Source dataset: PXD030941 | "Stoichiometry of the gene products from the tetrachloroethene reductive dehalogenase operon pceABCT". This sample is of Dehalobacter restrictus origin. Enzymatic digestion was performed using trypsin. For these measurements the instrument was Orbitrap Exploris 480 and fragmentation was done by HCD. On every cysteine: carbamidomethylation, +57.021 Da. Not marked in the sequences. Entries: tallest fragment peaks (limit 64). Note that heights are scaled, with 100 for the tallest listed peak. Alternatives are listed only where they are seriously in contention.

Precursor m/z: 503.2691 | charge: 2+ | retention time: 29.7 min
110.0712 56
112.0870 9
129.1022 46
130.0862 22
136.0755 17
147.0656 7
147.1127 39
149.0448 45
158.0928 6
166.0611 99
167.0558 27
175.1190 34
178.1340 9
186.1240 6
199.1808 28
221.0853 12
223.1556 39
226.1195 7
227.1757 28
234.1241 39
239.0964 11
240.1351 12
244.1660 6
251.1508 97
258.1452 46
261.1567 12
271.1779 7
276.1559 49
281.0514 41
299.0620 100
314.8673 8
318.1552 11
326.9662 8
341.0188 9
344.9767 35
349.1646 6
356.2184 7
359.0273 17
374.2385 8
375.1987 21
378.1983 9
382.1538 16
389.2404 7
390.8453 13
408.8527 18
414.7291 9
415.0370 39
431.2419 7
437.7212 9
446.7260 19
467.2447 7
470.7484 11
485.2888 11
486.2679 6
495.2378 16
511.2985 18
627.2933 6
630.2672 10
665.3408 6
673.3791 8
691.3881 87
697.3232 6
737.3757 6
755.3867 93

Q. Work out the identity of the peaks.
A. 147.1127 -> y1 +K, 261.1567 -> y3 +GG, 374.2385 -> y4 +I, 511.2985 -> y5 +H, 755.3867 -> y7 +PM[+15.9949], 378.1983 -> y7^2, 446.7260 -> y8^2 +H, 251.1508 -> b2 +IH, 495.2378 -> b4 +PM[+15.9949], 129.1022 -> y1-H2O, 130.0862 -> y1-NH3, 186.1240 -> y2-H2O, 691.3881 -> y7-CH4SO, 414.7291 -> y8-CH4SO^2, 431.2419 -> b4-CH4SO, 223.1556 -> a2, 467.2447 -> a4, 382.1538 -> int. HPM[+15.9949], 110.0712 -> immonium H

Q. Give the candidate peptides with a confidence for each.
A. IHPM[+15.9949]HIGGK
Est. probability: 99%

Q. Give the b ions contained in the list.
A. b2 and b4.

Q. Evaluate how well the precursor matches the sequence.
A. Theoretical m/z = 503.2686, thus error = +1.1 ppm.

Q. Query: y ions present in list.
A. y1, y3, y4, y5, y7 and y8.

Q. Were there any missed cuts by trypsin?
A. None.